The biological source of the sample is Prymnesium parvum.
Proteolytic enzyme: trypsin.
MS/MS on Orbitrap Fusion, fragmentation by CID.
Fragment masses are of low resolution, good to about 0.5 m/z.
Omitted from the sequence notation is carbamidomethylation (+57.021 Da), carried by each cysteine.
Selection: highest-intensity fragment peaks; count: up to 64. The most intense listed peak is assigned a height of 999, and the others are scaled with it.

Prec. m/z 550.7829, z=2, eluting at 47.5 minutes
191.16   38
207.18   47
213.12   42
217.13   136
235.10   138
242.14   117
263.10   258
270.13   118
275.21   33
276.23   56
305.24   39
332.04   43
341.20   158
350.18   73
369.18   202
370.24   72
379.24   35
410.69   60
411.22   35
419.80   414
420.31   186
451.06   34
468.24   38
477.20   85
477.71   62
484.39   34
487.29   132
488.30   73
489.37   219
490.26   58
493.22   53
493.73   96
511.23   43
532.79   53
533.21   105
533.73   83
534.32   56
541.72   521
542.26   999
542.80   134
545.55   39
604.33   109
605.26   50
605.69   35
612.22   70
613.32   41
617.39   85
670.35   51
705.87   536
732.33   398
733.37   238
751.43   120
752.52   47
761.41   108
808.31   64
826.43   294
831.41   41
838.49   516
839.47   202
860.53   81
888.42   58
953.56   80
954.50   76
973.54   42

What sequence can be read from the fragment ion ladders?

With m/z 550.7829 and charge 2+, the precursor has a neutral mass of 1099.551 Da.

Stepping through the y ions from the C-terminus, beginning from water plus a proton (19.018):
y2 275.21: +256.19 = maybe K/Q + K/Q
y4 489.37: +214.16 = possibly D + V, or L/I + T (order not shown)
y5 604.33: +114.96 = D
y6 751.43: +147.10 = F
y7 838.49: +87.06 = S
y8 953.56: +115.07 = D
Between the last y ion and the whole peptide (MH+): 147.00 = F

b ladder, starting at 1.007 for a proton, read from the N-terminus:
b2 263.10: +262.09 = possibly D + F, or D + M(+15.99), or M + M, or V + Y (order not shown)
b3 350.18: +87.08 = S
b5 612.22: +262.04 = possibly D + F, or D + M(+15.99), or M + M, or V + Y (order not shown)
b7 826.43: +214.21 = possibly D + V, or L/I + T (order not shown)
b8 954.50: +128.07 = K/Q
Going from the last b ion to the whole peptide (MH+ minus water): 128.05 = K/Q

Result: FDSFD{214.21}(K/Q)(K/Q), incomplete where a mass is shown.

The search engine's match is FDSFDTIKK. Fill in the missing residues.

- TI: calculated 214.132, observed 214.21
The peptide's calculated mass is 1099.555 Da.

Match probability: 99%
Fragment annotation:
* 235.10 = a2
* 263.10 = b2
* 275.21 = y2
* 332.04 = b3-18
* 350.18 = b3
* 419.80 = y7^2
* 477.20 = y8^2
* 489.37 = y4
* 490.26 = y4+i
* 542.26 = prec-18^2
* 604.33 = y5
* 605.26 = y5+i
* 612.22 = b5
* 751.43 = y6
* 752.52 = y6+i
* 808.31 = b7-18
* 826.43 = b7
* 838.49 = y7
* 839.47 = y7+i
* 953.56 = y8
* 954.50 = b8